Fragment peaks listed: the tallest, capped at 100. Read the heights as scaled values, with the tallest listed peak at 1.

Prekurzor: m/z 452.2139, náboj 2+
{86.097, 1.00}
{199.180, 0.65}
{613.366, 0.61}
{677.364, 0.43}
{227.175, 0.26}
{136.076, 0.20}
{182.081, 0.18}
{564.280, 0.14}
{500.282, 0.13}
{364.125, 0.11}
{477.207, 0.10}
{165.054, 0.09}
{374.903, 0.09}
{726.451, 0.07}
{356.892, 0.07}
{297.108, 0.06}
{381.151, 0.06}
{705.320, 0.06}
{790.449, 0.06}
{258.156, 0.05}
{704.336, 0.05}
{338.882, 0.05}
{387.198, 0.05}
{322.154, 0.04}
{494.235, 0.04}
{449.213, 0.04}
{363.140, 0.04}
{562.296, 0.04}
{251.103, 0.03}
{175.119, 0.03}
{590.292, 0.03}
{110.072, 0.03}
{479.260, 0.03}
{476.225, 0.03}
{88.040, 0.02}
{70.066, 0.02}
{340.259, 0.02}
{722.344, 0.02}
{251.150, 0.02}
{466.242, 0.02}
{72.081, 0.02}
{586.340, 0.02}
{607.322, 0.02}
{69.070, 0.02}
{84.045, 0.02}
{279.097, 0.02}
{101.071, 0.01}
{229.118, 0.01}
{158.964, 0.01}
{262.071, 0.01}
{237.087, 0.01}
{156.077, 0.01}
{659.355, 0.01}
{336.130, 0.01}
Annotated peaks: 84.045 Imm-Q-NH3, 86.097 Imm-L/I, 88.040 Imm-D, 101.071 a1, 110.072 Imm-H, 136.076 Imm-Y, 182.081 y1, 279.097 y2-H2O, 297.108 y2, 363.140 b3-H2O, 364.125 b3-NH3, 381.151 b3, 466.242 a4, 476.225 b4-H2O, 477.207 b4-NH3, 479.260 int DHLL, 494.235 b4, 590.292 b5-NH3, 607.322 b5, 704.336 b6-H2O, 705.320 b6-NH3, 722.344 b6
Top hit: QDHLLDY (95%)
Mods: none; Elemental formula: C40H58N10O14; Precursor mass error: -0.2 ppm; Cleavages seen: 4 of 6; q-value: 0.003; Protein match: PKD domain-containing protein (NVIE_000510, A0A060HBT0); Order not shown by the fragments: Q1-H3

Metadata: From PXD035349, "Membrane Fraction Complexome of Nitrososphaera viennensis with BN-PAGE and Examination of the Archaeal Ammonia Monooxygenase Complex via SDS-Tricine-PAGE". Sample from Nitrososphaera viennensis EN76. Recorded for this sample: strain: EN76; material: membrane fraction; medium: freshwater medium with ammonium chloride and pyruvate; setting: continuous bioreactor culture; extract: n-dodecyl-beta-D-maltoside solubilised membrane proteins, gel bands. Enzymatic digestion was performed using trypsin. Note that the instrument was Q Exactive HF. Fragment peaks have been charge-reduced to 1+ wherever their charge could be determined.